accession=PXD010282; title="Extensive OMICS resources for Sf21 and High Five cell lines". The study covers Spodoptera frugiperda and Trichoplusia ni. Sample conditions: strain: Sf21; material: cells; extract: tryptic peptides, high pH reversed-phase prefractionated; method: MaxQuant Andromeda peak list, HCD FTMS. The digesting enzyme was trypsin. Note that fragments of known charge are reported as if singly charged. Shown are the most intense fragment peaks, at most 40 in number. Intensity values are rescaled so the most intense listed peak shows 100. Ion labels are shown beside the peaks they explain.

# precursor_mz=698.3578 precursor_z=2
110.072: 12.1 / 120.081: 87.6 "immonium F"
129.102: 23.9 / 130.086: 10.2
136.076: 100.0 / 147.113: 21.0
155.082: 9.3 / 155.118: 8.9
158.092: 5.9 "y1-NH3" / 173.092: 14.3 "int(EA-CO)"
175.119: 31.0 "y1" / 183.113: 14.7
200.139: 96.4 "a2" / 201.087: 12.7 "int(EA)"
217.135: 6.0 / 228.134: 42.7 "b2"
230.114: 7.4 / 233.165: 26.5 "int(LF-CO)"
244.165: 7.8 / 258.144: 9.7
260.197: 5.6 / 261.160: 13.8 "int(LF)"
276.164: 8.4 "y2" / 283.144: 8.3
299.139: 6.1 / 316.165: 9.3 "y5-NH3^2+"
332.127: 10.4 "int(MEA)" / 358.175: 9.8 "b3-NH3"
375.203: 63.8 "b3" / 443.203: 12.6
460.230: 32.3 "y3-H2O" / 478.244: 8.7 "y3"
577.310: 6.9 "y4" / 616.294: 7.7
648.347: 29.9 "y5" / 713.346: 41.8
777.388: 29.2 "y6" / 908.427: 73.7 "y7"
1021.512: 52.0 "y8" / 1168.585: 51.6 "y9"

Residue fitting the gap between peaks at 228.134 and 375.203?
gap=147.069; residue=phenylalanine (F); residue mass=147.068

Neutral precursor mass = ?
1394.701 Da, where the mass equals 2 times (m/z − 1.00728).

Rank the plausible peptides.
NLFIMEAVW(+15.99)TR (90%)